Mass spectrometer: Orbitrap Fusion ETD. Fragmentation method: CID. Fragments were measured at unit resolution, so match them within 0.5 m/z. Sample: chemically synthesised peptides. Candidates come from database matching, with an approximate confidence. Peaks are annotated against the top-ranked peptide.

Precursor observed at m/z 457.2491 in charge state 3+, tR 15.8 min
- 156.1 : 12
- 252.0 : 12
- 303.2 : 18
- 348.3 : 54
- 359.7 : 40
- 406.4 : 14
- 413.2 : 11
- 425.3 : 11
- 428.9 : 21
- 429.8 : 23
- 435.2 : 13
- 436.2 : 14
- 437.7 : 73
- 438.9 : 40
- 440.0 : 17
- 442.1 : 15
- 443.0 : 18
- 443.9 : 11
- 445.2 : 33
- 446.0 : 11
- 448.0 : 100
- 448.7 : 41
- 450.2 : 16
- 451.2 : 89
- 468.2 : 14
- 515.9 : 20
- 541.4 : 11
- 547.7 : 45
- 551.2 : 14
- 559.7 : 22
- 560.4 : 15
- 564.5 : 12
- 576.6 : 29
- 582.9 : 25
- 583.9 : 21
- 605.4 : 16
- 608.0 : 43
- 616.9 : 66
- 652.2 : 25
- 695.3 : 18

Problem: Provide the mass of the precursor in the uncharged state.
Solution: That works out to 1368.725 Da: (m/z − 1.00728) × 3.

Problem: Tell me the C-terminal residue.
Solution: Histidine [H].

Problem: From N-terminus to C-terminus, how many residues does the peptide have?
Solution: Length: 12 residues.

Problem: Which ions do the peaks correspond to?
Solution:
- 156.1: y1 +H
- 468.2: y4 +KAI
- 605.4: y5 +H
- 303.2: y5++
- 359.7: y6++ +I
- 559.7: y10++
- 616.9: y11++ +N
- 252.0: b2 +HN
- 652.2: b6
- 515.9: b9++ +IHK
- 608.0: b11++ +AI

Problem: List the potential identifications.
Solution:
1. HNSALEIHKAIH - 0.99

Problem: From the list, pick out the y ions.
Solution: y1, y4, y5, y6, y10 and y11.

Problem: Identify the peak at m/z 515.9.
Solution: m/z 515.9 represents b9++, namely the first 9 residues (HNSALEIHK), charge 2+.

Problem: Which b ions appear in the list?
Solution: b2, b6, b9 and b11.